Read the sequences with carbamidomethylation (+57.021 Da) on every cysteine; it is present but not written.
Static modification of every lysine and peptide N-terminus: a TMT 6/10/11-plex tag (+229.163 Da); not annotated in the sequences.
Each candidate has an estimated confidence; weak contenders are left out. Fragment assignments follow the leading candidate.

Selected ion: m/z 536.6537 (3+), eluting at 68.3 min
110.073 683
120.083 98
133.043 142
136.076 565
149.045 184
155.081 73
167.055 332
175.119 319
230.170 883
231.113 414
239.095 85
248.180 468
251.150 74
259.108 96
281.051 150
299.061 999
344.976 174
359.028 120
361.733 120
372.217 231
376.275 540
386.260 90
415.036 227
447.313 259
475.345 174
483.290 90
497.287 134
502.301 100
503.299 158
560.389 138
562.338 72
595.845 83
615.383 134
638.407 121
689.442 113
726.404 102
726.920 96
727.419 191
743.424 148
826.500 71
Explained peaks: imm. H (110.073), y1 (175.119), intact tag (230.170), b4++ (372.217), b6++ (497.287), y4 (502.301), y5 (615.383), b4-NH3 (726.404), b4 (743.424)
Proposed peptide: RIEDIHLLVDR [very likely]
Calculated monoisotopic mass: 1606.9358 Da
Error: +2.2 ppm
Share of listed intensity explained: 30%
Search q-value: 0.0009
Taxon: Canis lupus
Stretches of unproven order: R1-D4, I5-H6, L8-D10

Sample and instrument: The specimen is from Canis lupus familiaris. The study profiles cerebrospinal fluid proteins in dogs with intervertebral disc herniation and in healthy control dogs, to find disease-related proteins and pathways. Nine affected and six healthy dogs were labelled with TMT 10-plex across two multiplexed experiments, each including a pooled internal standard. Metabolomics was done separately. The sample: material: cerebrospinal fluid; multiplexed groups: intervertebral disc herniation and healthy control, with pooled internal standard. Protease: trypsin. Instrument: Q Exactive Plus.